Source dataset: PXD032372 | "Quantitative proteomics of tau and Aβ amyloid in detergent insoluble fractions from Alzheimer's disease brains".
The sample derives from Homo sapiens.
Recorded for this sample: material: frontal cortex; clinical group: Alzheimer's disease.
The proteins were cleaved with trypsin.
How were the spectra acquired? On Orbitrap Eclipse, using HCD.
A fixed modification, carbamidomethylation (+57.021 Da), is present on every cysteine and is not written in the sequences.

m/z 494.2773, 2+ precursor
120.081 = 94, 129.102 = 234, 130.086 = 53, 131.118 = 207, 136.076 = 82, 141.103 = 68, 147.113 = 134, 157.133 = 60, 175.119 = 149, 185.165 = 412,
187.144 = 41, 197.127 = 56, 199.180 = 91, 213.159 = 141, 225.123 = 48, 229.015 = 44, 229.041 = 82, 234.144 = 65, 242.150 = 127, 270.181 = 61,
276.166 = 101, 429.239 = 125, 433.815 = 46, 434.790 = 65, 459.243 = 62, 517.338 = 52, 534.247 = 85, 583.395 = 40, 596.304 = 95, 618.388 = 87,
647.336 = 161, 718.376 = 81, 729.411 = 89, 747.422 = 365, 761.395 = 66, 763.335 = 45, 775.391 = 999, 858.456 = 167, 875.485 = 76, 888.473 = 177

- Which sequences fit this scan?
  VLGALEETR - high

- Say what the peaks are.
  175.119 y1+, 276.166 y2+, 534.247 y4+, 647.336 y5+, 718.376 y6+, 775.391 y7+, 888.473 y8+, 213.159 b2+, 270.181 b3+, 185.165 a2+, 242.150 int LGA